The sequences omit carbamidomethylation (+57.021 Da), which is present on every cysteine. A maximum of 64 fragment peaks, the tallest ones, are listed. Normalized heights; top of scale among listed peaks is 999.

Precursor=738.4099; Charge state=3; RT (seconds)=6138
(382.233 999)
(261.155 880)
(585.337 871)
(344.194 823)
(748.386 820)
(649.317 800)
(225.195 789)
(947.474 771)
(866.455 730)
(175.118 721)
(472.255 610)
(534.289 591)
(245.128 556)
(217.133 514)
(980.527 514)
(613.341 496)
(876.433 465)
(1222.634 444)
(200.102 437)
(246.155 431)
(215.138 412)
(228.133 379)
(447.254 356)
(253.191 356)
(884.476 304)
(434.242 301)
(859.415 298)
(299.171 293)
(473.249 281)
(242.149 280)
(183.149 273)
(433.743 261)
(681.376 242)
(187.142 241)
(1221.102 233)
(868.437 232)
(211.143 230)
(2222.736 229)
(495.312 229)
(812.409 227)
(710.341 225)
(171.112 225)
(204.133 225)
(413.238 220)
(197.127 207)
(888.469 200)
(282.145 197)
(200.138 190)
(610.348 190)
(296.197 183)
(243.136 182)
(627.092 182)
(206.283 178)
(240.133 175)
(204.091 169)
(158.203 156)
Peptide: GIPFVQIPTTLVAQVDSSVGGK, probability 90%
Chemical formula: C100H165N25O31
Share of listed intensity explained: 39%
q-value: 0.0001
Protein's organism: Nitrospira moscoviensis
Neutral mass: 2212.208 Da
Order not shown by the fragments: G1-I2, P3-P8, T9-V12, S18-V19, G21-K22
Fragment assignments: 171.112 b2, 204.133 y2, 261.155 y3, 299.171 VAQ internal, 344.194 PFV internal, 413.238 IPTT internal, 447.254 y5, 472.255 PFVQ internal, 534.289 y6, 585.337 PFVQI internal, 649.317 y7, 681.376 y14 2+, 748.386 y8, 859.415 y9-NH3, 876.433 y9, 947.474 y10

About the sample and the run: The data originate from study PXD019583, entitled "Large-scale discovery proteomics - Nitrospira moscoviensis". In terms of species, the sample is from Nitrospira moscoviensis. Sample conditions: run type: fraction series; strain: M-1; genome: NZ_CP011801.1; material: cells; medium: NOB mineral salts medium with nitrite; setting: membrane bioreactor, steady state; extract: soluble protein fraction, high pH reversed-phase fractionated; fraction: high pH fraction 7. Cleaved with trypsin. Mass spectrometer: Q Exactive.